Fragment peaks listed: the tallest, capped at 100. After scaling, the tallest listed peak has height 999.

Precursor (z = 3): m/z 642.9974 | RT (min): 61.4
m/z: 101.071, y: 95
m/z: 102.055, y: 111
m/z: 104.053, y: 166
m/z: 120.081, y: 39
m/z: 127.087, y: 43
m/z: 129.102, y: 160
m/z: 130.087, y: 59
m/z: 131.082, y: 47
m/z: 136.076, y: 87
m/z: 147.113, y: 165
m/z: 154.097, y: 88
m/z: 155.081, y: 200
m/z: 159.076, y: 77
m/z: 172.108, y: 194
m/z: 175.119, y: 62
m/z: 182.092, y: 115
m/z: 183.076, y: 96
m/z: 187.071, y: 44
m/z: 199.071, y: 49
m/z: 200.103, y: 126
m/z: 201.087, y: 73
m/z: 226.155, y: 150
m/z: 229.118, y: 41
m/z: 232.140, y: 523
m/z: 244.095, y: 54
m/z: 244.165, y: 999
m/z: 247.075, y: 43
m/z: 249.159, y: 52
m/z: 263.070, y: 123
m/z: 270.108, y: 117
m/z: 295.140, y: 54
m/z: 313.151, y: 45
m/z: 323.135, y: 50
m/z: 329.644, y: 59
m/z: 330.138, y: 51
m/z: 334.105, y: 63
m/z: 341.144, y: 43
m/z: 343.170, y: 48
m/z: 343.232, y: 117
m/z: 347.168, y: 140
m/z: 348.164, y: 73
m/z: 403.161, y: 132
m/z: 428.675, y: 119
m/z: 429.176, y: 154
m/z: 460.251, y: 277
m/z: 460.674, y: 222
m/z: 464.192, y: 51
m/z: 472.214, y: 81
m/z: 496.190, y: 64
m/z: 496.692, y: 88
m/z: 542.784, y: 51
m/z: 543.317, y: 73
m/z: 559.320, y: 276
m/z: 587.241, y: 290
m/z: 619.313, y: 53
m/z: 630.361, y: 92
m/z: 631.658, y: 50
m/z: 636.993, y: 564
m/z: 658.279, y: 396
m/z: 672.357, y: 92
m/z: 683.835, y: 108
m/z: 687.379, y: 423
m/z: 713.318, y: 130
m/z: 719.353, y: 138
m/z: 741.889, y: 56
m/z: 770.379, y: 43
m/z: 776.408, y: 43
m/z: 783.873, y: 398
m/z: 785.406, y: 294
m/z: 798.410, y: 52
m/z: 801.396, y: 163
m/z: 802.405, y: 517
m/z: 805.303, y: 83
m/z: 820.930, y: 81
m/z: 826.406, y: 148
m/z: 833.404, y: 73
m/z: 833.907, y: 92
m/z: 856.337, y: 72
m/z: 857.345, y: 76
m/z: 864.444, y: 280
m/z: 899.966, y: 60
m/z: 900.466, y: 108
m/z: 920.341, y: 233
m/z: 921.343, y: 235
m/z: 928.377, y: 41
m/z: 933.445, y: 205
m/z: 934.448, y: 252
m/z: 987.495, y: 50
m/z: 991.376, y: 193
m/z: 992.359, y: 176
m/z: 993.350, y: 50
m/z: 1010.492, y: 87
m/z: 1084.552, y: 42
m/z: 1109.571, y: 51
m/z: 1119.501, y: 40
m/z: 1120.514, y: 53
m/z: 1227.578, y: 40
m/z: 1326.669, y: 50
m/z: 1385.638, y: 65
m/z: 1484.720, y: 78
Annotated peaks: 101.071 [a1] | 102.055 [immonium E] | 129.102 [y1-18] | 130.087 [y1-17] | 147.113 [y1] | 172.108 [a2] | 182.092 [b2-18] | 183.076 [b2-17] | 200.103 [b2] | 226.155 [y2-18] | 244.165 [y2] | 270.108 [b3-17] | 341.144 [b4-17] | 343.232 [y3] | 542.784 [y10^2] | 543.317 [y5] | 619.313 [b12-18^2] | 636.993 [p-18^3] | 672.357 [y6] | 683.835 [b13-18^2] | 713.318 [b7-17] | 719.353 [b14-18^2] | 741.889 [y13^2] | 776.408 [y14-18^2] | 783.873 [b15-18^2] | 785.406 [y14^2] | 801.396 [y7] | 820.930 [y15^2] | 826.406 [b8-17] | 833.404 [b16-18^2] | 833.907 [b16-17^2] | 864.444 [y16^2] | 899.966 [y17^2] | 900.466 [y8] | 987.495 [y9] | 1010.492 [b10-17] | 1084.552 [y10] | 1109.571 [b11-17]
Call: QASASERLPSVEEAEVPK 0.99
Theoretical neutral mass: 1925.9694 Da
Precursor mass error: +0.5 ppm
Backbone bonds with an ion: 14 of 17

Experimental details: organism=Homo sapiens. Sample conditions: method: Q Exactive, LC-MS/MS. Digestion was done with trypsin. Peptides were fragmented with HCD.